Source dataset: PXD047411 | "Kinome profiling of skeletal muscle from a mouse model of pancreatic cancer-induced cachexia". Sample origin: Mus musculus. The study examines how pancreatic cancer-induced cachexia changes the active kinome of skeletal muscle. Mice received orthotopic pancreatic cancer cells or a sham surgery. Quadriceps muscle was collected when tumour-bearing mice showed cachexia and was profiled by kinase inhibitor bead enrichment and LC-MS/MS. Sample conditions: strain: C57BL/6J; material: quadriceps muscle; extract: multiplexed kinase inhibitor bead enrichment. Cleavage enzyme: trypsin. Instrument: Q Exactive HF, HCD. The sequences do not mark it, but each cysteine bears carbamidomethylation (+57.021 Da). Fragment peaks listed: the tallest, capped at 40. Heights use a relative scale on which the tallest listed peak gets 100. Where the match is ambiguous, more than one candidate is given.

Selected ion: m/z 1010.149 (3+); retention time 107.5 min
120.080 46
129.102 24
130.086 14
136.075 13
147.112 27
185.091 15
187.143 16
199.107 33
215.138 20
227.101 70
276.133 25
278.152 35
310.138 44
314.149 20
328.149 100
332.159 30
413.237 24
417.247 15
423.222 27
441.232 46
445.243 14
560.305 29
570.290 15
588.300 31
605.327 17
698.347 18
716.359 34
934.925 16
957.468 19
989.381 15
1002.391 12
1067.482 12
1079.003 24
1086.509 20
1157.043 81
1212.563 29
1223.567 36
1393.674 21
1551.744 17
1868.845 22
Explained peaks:
328.149	b3
1157.043	y21^2
227.101	b2
120.080	immonium F
441.232	b4
310.138	b3-H2O
1223.567	y10
278.152	y2
716.359	b6
199.107	a2
588.300	b5
332.159	int. PSF
1212.563	y22-NH3^2
560.305	a5
423.222	b4-H2O
147.112	y1
276.133	int. FQ
413.237	a4
129.102	y1-H2O
1868.845	y17
1393.674	y12
1086.509	y9
314.149	int. PSF-H2O
215.138	int. TL
957.468	y8
698.347	b6-H2O
1551.744	y14
187.143	int. TL-CO
934.925	y17^2
185.091	int. PS
570.290	b5-H2O
130.086	y1-NH3
445.243	int. PSFI
136.075	immonium Y
Interpretation: PETLFQPSFIGMESAGIHETTYNSIMK
How sure: high, 99%
PTMs: none | Molecular formula: C135H206N32O43S2 | Calculated mass: 3027.4358 Da | Bonds covered: 13 of 26 | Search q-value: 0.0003 | Observed mass: 3027.425 Da | Cleavage: one end was not made by the enzyme | Order not shown by the fragments: P1-E2, P7-I10, G11-E13, S14-A15, G16-I17, T20-I25